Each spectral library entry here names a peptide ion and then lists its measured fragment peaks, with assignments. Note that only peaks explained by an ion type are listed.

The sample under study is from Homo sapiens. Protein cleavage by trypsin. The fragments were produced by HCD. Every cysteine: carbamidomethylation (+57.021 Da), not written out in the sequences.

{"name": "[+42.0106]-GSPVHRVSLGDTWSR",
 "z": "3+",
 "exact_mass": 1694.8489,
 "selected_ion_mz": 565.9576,
 "mz": [657.340, 755.401, 503.936, 706.874, 721.324, 560.288, 549.279, 588.811, 559.954, 431.730, 422.726, 532.946, 110.072, 187.072, 921.448, 159.076, 266.113, 338.680, 284.123, 624.819, 175.118],
 "intensity": [999, 750, 701, 466, 376, 330, 314, 261, 250, 176, 151, 149, 143, 139, 119, 118, 109, 104, 101, 98, 91],
 "ion": ["y11++", "y13++", "y13+++", "y12++", "y6", "precursor-NH3+++", "y4", "y10++", "precursor-H2O+++", "b8++", "b8-H2O++", "y14+++", "imm. H", "b2", "y8", "a2", "b3-H2O", "b6++", "b3", "b12++", "y1"]}
Confidence in the match: high, 99%